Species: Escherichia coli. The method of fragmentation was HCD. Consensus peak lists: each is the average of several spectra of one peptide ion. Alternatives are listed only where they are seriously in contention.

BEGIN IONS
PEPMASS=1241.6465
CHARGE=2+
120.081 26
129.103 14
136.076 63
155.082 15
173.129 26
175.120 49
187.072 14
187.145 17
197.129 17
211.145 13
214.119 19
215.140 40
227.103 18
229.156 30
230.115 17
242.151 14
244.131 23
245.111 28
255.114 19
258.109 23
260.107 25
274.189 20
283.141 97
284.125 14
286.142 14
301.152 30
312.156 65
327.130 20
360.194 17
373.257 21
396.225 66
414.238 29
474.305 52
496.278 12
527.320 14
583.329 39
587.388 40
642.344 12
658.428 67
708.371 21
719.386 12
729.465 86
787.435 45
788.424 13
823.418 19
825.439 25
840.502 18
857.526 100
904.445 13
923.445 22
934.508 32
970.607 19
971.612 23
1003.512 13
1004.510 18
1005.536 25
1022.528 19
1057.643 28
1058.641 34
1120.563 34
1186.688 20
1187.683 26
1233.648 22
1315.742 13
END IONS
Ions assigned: [(136.076, "imm(Y)"), (175.120, "y_1"), (187.145, "a_2"), (197.129, "b_2-H2O"), (215.140, "b_2"), (274.189, "y_2"), (286.142, "internal GEV"), (360.194, "b_3-H2O"), (373.257, "y_3"), (474.305, "y_4"), (587.388, "y_5"), (658.428, "y_6"), (729.465, "y_7"), (840.502, "y_8-NH3"), (857.526, "y_8"), (904.445, "b_9-H2O"), (970.607, "y_9"), (1003.512, "b_10-H2O"), (1057.643, "y_10"), (1058.641, "y_10 13C"), (1186.688, "y_11"), (1187.683, "y_11 13C")]
Leading candidate: LTYTGSLGEVM(ox)QESIQAALTVVR
Estimated confidence: high
Competing matches: n/a
PTMs: oxidation on M11
Cleavages seen: 12 of 22
Taxon: Escherichia coli